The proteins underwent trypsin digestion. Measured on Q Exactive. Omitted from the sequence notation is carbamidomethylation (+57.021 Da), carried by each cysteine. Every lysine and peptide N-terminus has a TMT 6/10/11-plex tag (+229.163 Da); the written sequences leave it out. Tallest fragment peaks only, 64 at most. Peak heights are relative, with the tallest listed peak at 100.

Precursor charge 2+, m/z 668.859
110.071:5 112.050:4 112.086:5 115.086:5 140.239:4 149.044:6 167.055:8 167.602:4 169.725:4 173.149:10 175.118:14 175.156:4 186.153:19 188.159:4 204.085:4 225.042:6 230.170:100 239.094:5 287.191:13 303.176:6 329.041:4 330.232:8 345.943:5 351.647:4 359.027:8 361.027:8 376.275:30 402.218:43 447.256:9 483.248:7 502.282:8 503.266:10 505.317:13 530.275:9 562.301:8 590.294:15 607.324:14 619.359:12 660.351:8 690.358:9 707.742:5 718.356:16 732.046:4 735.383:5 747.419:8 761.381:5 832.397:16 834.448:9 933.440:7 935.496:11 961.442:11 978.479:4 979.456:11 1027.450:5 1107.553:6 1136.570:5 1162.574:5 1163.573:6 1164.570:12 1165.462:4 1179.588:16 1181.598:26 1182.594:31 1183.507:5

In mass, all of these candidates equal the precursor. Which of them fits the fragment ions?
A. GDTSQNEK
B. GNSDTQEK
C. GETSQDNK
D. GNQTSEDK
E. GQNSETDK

Which one? A, GDTSQNEK. Totals of matched b and y ions: 13 for A, 5 for B, 3 for C, 3 for D and 3 for E.

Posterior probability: 0.99
Peak labels:
mz,ion
230.170,cleaved tag
287.191,b1
376.275,y1
402.218,b2
503.266,b3
505.317,y2
562.301,a4
590.294,b4
619.359,y3
660.351,precursor-NH3++
690.358,a5
718.356,b5
747.419,y4
832.397,b6
834.448,y5
933.440,a7
935.496,y6
961.442,b7